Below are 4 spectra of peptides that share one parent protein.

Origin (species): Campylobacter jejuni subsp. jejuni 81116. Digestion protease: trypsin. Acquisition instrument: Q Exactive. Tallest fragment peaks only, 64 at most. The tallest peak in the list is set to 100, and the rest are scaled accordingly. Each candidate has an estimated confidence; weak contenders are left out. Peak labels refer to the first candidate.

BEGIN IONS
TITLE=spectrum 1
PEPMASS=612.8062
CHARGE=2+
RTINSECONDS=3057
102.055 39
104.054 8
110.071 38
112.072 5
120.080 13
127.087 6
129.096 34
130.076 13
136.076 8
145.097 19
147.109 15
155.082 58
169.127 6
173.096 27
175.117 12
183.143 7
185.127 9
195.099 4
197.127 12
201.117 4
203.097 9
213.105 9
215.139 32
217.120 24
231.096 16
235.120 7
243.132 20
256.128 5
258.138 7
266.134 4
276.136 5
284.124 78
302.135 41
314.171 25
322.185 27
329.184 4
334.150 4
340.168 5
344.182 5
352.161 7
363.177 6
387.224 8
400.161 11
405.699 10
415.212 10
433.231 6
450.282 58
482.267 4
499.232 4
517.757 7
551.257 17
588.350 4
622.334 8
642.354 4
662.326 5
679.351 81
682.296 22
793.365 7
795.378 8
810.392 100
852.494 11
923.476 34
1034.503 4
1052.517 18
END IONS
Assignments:
  450.282 y3
  622.334 y5
  679.351 y6
  810.392 y7
  405.699 y7++
  923.476 y8
  1052.517 y9
  302.135 b3
  662.326 y6-NH3
  793.365 y7-NH3
  1034.503 y9-H2O
  517.757 y9-H2O++
  155.082 b2-H2O
  284.124 b3-H2O
  145.097 a2
  215.139 internal EI-CO
  231.096 internal TE
  243.132 internal EI
  344.182 internal TEI
  102.055 E immonium
  104.054 M immonium
  120.080 F immonium
Candidate peptides:
#1 ATEIMGGDFRK [confident]

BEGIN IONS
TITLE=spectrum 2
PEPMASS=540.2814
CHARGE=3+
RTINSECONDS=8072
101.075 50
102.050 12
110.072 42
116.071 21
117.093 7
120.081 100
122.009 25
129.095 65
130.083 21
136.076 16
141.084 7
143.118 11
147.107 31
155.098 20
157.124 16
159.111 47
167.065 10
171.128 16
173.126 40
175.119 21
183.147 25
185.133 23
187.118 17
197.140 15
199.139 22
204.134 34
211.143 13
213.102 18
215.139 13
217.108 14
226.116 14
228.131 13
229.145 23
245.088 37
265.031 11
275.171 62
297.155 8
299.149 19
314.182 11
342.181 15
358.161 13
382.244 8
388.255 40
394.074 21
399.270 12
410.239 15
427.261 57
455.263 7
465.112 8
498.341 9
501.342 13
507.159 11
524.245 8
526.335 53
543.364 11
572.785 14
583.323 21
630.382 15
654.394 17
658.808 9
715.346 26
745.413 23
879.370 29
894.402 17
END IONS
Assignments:
  204.134 y2
  275.171 y3
  388.255 y4
  501.342 y5
  630.382 y6
  745.413 y7
  894.402 y8
  314.182 b3
  526.335 b5
  654.394 b6
  226.116 b2-NH3
  297.155 b3-NH3
  410.239 b4-NH3
  498.341 a5
  358.161 internal DEI
  394.074 internal C(+45.99)DE
  465.112 internal AC(+45.99)DE
  507.159 internal C(+45.99)DEI
Candidate peptides:
#1 KNAIVQAC(+45.99)DEIIAGK [confident]

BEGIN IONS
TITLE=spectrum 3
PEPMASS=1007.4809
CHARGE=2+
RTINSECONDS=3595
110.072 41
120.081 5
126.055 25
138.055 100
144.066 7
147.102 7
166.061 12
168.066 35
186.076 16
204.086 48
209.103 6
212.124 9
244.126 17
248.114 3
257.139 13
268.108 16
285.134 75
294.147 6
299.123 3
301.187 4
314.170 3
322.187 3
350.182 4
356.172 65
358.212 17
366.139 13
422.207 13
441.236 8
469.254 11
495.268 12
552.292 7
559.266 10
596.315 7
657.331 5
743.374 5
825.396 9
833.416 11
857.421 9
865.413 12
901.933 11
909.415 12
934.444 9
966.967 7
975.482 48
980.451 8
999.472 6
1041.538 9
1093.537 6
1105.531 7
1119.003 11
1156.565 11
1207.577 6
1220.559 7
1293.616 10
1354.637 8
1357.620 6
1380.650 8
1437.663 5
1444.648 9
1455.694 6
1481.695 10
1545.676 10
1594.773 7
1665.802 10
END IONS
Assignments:
  294.147 y2
  422.207 y4
  559.266 y5
  1105.531 y10
  1220.559 y11
  1357.620 y12
  1444.648 y13
  1545.676 y14
  865.413 y16++
  285.134 b2
  356.172 b3
  469.254 b4
  657.331 b6
  909.415 b8
  980.451 b9
  1093.537 b10
  1207.577 b11
  1354.637 b12
  1455.694 b13
  825.396 b15++
  934.444 b17++
  301.187 y3-CH4SO
  495.268 y5-CH4SO
  596.315 y6-CH4SO
  743.374 y7-CH4SO
  857.421 y8-CH4SO
  1041.538 y10-CH4SO
  1156.565 y11-CH4SO
  1380.650 y13-CH4SO
  1481.695 y14-CH4SO
  833.416 y16-CH4SO++
  552.292 b5-H2O
  1437.663 b13-H2O
  257.139 a2
  975.482 precursor-CH4SO++
  322.187 internal HAL
  110.072 H immonium
  120.081 F immonium
Candidate peptides:
#1 FHALTSHDAINFTHGAM(+15.99)K [confident]

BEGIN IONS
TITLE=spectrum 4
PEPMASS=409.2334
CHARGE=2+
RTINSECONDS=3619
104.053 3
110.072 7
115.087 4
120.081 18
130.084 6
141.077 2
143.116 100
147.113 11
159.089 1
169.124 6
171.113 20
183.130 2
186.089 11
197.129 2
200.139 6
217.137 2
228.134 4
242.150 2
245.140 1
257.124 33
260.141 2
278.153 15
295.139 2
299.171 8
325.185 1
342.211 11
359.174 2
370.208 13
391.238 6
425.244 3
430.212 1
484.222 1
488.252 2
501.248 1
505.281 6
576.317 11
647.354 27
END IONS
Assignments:
  147.113 y1
  278.153 y2
  391.238 y3
  505.281 y4
  576.317 y5
  647.354 y6
  171.113 b2
  242.150 b3
  130.084 y1-NH3
  260.141 y2-H2O
  488.252 y4-NH3
  143.116 a2
  186.089 internal AN
  200.139 internal NL-CO
  228.134 internal NL
  257.124 internal AAN
  299.171 internal ANL
  359.174 internal NLM
  370.208 internal LAAN
  430.212 internal ANLM
  104.053 M immonium
Candidate peptides:
#1 GLAANLMK [confident]

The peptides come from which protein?
Fumarate hydratase class II (fumC, O69294).

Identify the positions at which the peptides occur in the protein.
KNAIVQACDEIIAGK (69-83), ATEIMGGDFRK (113-123), FHALTSHDAINFTHGAMK (264-281), GLAANLMK (282-289).

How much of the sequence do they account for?
Of the 463 residues in the protein, the peptides cover 52, or 11%.